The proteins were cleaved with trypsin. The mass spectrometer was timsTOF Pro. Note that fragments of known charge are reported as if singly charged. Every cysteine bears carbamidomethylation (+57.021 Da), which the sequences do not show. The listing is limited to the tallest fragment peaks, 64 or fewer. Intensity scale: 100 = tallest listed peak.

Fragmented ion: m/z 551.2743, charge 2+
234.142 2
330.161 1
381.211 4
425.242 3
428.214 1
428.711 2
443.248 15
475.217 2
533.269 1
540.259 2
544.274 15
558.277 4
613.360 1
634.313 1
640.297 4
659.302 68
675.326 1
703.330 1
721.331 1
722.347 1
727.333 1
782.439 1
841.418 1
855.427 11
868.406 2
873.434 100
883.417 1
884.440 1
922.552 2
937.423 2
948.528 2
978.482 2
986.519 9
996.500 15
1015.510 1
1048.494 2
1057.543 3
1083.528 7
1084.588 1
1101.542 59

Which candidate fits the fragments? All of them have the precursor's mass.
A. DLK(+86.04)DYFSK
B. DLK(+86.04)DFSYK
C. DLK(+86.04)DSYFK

DLK(+86.04)DYFSK (A). Matched b and y fragment ions: 10 for A, 7 for B and 7 for C.

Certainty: 0.90
Assignments:
- 234.14: y(2)
- 381.21: y(3)
- 425.24: b(3)-H2O
- 428.21: y(6)-H2O^2
- 428.71: y(6)-NH3^2
- 443.25: b(3)
- 540.26: b(4)-H2O
- 544.27: y(4)
- 558.28: b(4)
- 640.30: K(+86.04)DYF internal
- 659.30: y(5)
- 703.33: b(5)-H2O
- 721.33: b(5)
- 855.43: y(6)-H2O
- 868.41: b(6)
- 873.43: y(6)
- 937.42: b(7)-H2O
- 986.52: y(7)
- 1101.54: precursor